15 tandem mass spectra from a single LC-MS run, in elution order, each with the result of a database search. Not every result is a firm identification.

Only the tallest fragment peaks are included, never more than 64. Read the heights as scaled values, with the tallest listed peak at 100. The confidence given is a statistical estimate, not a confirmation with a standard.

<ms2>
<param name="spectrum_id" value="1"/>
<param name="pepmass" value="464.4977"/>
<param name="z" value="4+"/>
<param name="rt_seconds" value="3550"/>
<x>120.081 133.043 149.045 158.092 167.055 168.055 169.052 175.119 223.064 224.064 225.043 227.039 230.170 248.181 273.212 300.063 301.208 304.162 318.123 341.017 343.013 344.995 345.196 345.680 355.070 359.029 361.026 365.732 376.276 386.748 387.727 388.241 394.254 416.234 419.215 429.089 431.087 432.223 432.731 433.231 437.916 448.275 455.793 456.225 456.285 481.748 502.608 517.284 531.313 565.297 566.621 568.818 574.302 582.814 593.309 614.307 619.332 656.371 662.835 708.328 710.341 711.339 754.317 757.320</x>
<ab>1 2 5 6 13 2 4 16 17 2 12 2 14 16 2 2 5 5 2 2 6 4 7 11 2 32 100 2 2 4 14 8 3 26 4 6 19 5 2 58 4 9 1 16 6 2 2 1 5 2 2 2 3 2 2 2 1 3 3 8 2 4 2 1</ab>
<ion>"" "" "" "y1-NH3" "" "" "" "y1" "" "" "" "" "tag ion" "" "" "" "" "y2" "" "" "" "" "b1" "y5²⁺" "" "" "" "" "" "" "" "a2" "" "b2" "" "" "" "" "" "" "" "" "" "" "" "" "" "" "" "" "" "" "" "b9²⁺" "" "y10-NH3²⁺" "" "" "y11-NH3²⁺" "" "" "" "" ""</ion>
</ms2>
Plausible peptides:
- (tmt)-DAPPPTRAETREER at M+1, probability 0.85
- something unlisted, probability 0.15

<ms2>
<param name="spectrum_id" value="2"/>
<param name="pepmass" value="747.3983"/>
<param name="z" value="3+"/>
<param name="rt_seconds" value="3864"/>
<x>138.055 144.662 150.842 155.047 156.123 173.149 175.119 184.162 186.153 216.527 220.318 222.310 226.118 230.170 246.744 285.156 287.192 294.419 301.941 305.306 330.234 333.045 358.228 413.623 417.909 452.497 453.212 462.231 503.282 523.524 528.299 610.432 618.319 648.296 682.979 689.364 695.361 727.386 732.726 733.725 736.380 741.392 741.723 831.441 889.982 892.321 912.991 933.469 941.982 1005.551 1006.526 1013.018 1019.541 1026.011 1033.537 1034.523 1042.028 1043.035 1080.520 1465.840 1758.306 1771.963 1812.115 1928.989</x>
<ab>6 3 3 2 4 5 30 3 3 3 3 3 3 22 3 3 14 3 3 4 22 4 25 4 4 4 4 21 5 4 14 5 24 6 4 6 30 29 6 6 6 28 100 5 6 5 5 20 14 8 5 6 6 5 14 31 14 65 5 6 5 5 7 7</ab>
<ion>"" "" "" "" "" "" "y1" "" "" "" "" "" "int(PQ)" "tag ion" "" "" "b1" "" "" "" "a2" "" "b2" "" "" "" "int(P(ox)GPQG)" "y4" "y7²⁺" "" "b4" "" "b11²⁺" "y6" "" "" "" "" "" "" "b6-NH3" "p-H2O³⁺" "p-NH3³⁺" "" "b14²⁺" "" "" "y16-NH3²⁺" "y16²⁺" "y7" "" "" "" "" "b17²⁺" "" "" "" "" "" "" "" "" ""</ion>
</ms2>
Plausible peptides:
- (tmt)-GAP(ox)GPQGPRGDK(tmt)GETGER, probability 0.40
- something unlisted, probability 0.60

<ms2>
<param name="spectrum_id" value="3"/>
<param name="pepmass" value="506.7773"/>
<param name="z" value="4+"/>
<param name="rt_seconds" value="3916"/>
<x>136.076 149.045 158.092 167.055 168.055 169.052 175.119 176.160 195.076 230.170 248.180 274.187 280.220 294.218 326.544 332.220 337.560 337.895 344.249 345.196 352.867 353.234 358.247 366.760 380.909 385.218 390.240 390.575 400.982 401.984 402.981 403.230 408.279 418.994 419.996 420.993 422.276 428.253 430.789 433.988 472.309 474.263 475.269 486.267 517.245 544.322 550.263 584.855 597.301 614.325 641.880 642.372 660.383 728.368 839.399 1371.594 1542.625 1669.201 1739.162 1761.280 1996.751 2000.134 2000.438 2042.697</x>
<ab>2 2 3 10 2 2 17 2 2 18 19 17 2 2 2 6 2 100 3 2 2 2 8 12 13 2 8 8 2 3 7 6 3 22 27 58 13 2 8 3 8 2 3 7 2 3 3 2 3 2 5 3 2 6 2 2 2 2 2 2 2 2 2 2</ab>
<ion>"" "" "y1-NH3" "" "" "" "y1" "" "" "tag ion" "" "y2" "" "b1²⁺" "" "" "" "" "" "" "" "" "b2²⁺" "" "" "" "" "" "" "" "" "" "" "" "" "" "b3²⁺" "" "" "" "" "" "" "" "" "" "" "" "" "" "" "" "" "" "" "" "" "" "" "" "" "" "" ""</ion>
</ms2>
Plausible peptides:
- (tmt)-K(tmt)QQMLEWEM(ox)AVR at M+1, probability 0.25
- (tmt)-K(tmt)QQM(ox)LEWEMAVR at M+1, probability 0.15
- something unlisted, probability 0.60
Localization is not certain.

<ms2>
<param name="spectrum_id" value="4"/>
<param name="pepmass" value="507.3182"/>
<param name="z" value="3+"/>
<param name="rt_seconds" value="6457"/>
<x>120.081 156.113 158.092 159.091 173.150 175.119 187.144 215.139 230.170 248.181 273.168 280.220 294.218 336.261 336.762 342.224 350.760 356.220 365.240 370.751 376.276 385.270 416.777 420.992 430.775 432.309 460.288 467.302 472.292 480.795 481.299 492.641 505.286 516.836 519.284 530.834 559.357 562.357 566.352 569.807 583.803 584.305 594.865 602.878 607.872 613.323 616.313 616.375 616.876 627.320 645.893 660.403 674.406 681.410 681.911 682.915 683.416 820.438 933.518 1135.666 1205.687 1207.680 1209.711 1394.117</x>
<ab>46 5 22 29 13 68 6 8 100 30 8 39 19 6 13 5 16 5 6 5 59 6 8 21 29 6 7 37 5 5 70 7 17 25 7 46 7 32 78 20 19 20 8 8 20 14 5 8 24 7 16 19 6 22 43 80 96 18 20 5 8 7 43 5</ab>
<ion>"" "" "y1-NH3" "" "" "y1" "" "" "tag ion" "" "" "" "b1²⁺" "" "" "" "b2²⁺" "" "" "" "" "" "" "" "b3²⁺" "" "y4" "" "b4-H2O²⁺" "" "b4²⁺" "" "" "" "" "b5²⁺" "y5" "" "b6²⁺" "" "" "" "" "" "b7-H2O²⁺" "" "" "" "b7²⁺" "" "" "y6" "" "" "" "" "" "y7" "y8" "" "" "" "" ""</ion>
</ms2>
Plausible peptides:
- (tmt)-K(tmt)LC(cam)TVATLR, probability 0.99

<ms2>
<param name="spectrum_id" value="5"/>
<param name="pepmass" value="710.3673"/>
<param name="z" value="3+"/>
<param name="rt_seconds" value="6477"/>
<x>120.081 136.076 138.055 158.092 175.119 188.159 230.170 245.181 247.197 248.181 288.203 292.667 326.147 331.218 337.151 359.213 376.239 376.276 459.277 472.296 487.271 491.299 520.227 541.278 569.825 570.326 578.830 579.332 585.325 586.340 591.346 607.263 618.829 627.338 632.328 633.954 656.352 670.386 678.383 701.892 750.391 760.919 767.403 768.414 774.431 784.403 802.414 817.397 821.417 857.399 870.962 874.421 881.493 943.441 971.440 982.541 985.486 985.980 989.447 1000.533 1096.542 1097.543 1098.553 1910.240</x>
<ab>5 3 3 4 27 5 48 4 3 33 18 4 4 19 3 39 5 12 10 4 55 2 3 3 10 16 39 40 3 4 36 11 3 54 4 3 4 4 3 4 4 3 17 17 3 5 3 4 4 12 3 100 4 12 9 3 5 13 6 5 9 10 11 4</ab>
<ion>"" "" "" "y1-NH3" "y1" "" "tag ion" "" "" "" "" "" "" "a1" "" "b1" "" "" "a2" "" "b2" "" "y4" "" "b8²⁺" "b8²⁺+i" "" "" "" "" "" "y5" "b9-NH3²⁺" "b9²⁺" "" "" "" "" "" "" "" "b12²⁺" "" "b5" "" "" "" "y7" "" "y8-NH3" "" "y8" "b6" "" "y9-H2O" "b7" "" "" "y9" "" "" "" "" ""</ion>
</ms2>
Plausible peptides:
- (tmt)-EQPPSLTRN(deam)GPLSC(cam)GQR at M+2, probability 0.90

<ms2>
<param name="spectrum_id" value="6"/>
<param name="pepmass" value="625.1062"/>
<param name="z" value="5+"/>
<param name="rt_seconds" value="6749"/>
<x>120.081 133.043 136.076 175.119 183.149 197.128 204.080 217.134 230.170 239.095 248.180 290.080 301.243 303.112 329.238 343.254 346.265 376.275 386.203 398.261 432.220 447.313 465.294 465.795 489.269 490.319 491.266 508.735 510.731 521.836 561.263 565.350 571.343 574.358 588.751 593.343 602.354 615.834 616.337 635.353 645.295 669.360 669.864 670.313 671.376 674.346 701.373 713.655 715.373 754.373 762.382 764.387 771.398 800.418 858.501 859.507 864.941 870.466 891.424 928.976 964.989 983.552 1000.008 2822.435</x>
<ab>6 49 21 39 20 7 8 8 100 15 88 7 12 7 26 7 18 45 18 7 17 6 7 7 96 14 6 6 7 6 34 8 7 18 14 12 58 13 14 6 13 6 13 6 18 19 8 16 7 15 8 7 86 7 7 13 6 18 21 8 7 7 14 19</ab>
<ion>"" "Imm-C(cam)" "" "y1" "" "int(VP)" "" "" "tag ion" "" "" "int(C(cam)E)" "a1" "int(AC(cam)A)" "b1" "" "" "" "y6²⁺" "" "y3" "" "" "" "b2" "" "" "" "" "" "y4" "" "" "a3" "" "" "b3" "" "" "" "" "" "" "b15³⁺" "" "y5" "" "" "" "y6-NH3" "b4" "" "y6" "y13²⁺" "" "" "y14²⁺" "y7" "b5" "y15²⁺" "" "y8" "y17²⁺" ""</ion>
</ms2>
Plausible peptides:
- (tmt)-VC(cam)LC(cam)EAC(cam)AAQEHRGHELVPLEQER at M+1, probability 0.99

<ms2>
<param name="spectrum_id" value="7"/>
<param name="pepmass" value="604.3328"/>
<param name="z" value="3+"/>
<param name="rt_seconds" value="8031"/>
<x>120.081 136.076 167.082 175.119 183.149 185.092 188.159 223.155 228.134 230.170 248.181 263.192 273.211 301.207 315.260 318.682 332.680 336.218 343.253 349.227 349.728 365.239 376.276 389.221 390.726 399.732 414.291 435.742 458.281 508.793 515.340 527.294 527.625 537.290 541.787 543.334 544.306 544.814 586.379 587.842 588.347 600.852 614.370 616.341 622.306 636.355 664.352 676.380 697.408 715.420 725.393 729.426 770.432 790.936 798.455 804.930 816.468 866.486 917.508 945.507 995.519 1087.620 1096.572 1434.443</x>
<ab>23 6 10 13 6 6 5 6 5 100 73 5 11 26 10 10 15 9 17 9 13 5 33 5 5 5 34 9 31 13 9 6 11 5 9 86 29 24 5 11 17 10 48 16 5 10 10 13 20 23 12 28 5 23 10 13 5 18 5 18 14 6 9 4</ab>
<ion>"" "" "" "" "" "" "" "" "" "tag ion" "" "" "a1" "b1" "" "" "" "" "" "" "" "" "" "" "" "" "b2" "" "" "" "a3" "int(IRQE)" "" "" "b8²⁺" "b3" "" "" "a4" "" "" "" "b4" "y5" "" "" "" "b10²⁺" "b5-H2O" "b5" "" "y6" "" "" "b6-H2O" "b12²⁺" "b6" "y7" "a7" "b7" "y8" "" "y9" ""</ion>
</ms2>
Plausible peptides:
- (tmt)-ALEATTEHIRQELA, probability 0.99

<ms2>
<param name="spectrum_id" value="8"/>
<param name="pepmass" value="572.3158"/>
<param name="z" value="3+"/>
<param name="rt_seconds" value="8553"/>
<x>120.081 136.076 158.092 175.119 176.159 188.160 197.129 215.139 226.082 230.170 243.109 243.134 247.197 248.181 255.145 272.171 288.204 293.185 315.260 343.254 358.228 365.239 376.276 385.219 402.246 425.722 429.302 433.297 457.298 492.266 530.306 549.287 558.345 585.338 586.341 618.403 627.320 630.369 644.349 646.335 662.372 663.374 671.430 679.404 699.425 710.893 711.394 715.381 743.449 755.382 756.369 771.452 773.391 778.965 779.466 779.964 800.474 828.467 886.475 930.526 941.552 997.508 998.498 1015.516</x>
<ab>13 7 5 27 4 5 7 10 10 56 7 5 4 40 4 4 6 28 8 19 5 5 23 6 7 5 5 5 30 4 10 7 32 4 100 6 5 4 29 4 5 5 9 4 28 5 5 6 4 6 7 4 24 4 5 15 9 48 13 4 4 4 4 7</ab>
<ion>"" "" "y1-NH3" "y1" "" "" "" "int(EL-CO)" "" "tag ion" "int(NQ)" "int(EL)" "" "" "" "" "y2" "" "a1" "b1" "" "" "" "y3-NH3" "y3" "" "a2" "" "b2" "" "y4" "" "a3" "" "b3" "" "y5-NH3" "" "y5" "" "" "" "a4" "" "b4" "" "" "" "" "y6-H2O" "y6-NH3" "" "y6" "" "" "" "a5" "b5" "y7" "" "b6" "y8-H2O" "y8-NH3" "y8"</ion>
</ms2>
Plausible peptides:
- (tmt)-LNELELENQNLR at M+1, probability 0.99

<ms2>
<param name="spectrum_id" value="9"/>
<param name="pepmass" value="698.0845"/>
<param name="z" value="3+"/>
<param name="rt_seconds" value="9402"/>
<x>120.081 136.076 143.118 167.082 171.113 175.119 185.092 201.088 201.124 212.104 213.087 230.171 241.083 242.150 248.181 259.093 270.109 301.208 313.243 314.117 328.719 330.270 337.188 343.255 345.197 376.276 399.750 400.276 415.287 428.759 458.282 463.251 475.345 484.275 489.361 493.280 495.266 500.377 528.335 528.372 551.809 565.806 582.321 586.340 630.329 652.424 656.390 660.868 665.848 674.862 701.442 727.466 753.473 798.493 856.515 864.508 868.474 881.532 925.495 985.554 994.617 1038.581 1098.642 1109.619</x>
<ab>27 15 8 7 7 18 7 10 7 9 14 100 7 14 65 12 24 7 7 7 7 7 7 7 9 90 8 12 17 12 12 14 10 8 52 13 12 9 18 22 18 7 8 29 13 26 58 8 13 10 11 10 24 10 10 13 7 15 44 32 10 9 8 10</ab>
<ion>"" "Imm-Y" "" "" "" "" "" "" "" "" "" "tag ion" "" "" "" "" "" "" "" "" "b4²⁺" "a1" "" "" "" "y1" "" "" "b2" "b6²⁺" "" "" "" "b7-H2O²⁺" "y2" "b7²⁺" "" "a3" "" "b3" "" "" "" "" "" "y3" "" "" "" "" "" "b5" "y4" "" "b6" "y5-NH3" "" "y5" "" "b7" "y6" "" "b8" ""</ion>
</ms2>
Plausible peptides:
- K(tmt)GIQAEEILQTYLK(tmt), probability 0.95

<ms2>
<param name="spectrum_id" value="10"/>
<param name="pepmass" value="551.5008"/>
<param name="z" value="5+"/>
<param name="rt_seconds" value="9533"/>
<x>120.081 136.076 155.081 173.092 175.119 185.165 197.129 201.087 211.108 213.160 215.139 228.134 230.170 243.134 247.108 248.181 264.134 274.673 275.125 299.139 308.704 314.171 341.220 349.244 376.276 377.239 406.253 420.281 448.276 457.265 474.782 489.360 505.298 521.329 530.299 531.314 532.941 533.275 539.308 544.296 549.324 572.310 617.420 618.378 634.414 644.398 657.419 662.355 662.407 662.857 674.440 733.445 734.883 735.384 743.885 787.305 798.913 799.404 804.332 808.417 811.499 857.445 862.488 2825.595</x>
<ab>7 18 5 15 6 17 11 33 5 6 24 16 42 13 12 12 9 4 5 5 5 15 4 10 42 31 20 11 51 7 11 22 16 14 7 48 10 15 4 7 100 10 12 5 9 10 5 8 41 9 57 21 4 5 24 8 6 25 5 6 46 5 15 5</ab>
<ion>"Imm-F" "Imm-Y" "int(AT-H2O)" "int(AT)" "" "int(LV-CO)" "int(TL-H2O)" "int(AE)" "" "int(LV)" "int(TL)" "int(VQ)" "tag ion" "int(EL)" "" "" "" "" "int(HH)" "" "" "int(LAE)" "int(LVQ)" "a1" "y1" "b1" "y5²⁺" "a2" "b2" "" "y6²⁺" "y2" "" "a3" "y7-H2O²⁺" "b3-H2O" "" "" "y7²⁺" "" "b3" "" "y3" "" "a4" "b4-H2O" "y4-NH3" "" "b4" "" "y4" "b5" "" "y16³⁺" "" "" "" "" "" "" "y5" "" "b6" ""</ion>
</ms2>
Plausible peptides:
- (tmt)-FATLAELVQYYM(ox)EHHGQLK(tmt) at M+1, probability 0.90

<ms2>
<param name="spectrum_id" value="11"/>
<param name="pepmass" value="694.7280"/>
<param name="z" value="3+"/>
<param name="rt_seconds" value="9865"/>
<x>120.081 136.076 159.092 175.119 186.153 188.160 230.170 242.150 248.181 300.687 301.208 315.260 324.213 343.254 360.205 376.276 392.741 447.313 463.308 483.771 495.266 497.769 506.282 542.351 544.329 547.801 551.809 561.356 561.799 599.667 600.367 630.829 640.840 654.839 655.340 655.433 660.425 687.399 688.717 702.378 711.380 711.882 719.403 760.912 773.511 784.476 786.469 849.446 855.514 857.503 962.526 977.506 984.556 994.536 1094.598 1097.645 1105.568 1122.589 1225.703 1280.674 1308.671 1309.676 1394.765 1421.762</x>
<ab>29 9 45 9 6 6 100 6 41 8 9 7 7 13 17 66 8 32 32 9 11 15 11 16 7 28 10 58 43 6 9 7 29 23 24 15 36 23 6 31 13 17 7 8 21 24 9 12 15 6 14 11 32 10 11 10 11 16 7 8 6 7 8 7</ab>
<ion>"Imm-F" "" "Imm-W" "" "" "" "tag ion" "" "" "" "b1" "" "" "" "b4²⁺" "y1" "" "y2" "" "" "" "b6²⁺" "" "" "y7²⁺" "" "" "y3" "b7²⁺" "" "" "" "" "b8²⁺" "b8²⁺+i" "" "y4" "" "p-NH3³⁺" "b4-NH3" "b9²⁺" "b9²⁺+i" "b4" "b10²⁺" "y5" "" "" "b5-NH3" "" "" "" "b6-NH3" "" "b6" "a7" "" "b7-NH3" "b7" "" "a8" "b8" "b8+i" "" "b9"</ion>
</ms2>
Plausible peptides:
- (tmt)-AFRDFQQWLVNAK(tmt) at M+1, probability 0.99

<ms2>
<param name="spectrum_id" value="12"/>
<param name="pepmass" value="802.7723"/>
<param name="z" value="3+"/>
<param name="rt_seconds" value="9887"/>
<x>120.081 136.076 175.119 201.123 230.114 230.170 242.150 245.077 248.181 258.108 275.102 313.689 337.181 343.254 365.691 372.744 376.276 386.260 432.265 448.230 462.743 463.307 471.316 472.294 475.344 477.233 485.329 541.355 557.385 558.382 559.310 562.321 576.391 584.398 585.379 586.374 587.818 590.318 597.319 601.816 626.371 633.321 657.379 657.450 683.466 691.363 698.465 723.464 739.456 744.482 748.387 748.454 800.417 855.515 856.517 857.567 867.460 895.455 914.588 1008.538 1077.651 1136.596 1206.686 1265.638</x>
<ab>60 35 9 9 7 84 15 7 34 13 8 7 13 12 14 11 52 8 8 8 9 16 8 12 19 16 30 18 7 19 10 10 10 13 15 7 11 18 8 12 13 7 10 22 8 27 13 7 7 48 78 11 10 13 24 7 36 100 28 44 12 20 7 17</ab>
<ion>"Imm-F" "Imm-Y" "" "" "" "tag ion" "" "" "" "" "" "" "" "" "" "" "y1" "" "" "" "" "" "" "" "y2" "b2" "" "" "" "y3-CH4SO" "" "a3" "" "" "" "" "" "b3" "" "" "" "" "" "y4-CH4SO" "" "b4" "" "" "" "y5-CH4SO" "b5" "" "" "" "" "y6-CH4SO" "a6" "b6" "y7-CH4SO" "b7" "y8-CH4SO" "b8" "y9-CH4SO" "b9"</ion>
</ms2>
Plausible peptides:
- (tmt)-SC(cam)LTGFLQEYGLSVM(ox)VK(tmt), probability 0.90

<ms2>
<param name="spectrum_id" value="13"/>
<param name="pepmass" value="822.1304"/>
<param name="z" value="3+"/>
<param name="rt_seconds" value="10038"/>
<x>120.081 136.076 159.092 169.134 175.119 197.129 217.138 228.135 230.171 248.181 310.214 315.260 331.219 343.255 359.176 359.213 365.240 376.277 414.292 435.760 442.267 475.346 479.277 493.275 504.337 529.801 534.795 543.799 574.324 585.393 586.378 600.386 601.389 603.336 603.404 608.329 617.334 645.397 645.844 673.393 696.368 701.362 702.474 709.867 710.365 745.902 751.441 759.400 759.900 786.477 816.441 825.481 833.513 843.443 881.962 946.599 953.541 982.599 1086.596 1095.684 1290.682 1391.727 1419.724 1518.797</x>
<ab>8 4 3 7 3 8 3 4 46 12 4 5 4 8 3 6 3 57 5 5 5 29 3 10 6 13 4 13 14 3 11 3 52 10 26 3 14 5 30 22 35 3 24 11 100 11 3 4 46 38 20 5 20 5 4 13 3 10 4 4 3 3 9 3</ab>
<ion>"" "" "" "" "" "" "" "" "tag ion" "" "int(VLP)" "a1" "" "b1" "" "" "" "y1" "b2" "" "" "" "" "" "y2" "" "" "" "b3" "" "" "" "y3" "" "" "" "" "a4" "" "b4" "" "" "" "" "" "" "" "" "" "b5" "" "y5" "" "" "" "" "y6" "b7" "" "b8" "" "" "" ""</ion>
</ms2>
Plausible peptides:
- (tmt)-IAC(cam)VLPVLMDGIQSHPQK(tmt), probability 0.99

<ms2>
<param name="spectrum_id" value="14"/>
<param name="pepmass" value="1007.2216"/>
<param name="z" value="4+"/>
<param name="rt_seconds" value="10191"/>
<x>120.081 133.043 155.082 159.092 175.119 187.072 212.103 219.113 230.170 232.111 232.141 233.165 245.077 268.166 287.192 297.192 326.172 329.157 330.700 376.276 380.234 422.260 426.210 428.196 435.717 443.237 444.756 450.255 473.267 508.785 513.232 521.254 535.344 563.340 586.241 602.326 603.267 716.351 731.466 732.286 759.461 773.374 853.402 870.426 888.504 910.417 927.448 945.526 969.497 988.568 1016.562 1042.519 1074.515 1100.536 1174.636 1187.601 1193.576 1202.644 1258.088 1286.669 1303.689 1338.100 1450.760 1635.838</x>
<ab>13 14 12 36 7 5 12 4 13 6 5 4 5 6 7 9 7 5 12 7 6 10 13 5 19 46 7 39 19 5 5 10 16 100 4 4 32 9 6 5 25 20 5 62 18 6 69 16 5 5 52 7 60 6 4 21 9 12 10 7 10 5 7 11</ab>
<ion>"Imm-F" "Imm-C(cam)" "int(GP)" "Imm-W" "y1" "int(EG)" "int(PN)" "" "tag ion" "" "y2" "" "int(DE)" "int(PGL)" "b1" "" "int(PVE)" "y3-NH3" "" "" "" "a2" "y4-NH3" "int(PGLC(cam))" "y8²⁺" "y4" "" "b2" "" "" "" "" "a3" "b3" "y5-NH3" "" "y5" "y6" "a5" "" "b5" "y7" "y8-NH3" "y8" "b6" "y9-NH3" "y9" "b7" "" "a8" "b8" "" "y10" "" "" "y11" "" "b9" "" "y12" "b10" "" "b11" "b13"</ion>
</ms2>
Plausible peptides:
- (tmt)-GYIPVEGAWTFGQTM(ox)YTDADEC(cam)VIFGPGLC(cam)PNGR at M+2, probability 0.99

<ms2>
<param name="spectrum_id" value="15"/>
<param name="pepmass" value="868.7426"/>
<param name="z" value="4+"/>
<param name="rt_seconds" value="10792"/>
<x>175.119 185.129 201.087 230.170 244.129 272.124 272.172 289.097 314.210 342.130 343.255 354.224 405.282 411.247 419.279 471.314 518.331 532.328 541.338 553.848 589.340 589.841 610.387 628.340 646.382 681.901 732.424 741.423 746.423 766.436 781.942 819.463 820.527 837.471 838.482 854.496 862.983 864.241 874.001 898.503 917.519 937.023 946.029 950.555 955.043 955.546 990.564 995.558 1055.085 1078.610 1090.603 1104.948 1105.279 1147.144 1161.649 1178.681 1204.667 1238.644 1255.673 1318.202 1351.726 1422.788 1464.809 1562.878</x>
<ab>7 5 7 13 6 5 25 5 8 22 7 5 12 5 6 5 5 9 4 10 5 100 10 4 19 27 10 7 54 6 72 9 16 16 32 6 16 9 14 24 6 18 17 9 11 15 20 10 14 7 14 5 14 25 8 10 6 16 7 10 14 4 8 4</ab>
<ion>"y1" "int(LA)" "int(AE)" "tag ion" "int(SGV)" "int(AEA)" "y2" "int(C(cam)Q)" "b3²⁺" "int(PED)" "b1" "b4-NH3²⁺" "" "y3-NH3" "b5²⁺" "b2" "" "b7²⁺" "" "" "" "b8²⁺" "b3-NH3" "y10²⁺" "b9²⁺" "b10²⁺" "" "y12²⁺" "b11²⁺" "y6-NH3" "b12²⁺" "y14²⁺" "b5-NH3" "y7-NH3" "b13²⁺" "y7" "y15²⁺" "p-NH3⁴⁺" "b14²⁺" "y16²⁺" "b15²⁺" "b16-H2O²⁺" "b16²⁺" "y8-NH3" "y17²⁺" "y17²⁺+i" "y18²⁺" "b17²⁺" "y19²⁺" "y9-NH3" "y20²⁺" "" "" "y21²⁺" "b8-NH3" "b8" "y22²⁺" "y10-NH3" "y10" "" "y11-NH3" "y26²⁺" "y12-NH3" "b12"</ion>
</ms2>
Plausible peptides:
- (tmt)-LQRPLPEDLAEALASGVILC(cam)QLANQLRPR at M+1, probability 0.99

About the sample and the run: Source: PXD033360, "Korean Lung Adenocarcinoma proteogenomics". Origin (species): Homo sapiens. Recorded for this sample: material: lung tissue; clinical group: never-smoker lung adenocarcinoma without EGFR or ALK alteration; extract: tryptic peptides, high-pH reversed-phase fraction, global proteome; fraction: 2. The protease used was trypsin. The fragmentation method was HCD, and the measurements were made on Q Exactive.